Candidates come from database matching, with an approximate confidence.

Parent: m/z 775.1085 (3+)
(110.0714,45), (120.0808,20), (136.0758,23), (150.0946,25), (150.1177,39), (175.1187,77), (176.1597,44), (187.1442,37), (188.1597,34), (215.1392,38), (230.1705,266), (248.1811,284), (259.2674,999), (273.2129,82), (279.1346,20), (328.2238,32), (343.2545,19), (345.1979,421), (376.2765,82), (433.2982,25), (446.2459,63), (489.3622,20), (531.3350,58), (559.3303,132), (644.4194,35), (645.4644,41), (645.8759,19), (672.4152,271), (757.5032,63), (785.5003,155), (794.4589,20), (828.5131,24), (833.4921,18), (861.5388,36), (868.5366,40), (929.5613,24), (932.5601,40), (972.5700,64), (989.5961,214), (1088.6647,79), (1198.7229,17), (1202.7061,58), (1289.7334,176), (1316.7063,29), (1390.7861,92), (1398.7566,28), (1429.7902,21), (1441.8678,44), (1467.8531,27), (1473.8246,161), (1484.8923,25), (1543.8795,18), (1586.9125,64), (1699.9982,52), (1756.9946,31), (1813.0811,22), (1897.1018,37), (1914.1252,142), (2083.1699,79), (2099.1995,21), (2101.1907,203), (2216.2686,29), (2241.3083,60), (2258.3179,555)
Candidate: (tmt)-N(deam)TILIM(ox)TSNVGASELK(tmt)R as its M+1 isotope (prob. 90%)
Modified residues: a TMT 6/10/11-plex tag on the N-terminus, deamidation on N1, oxidation on M6 and a TMT 6/10/11-plex tag on K16
Elemental formula: C94[13C]8H178N24[15N]2O32S
Calculated mass: 2321.3030 Da
Matched intensity: 47%
Backbone bonds with an ion: 13 of 16
Precursor neutral mass: 2322.304 Da (M+1 peak)
Ion assignments:
175.1187  y1
230.1705  whole tag
328.2238  internal-TIL
345.1979  b1
446.2459  b2
531.3350  a3
559.3303  b3
644.4194  a4
645.4644  y3
672.4152  b4
757.5032  a5
785.5003  b5
861.5388  y5
868.5366  b6-CH4SO
972.5700  y7-NH3
989.5961  y7
1088.6647  y8
1202.7061  y9
1289.7334  y10
1316.7063  b10-NH3
1390.7861  y11
1473.8246  y12-CH4SO
1586.9125  y13-CH4SO
1699.9982  y14-CH4SO
1813.0811  y15-CH4SO
1914.1252  y16-CH4SO

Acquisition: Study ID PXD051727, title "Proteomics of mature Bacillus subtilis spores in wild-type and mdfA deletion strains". The sample originates from Bacillus subtilis PY79. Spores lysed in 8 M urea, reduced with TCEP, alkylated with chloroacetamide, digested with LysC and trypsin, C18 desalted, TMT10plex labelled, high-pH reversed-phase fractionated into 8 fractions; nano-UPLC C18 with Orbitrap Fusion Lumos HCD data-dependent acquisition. Digest: trypsin.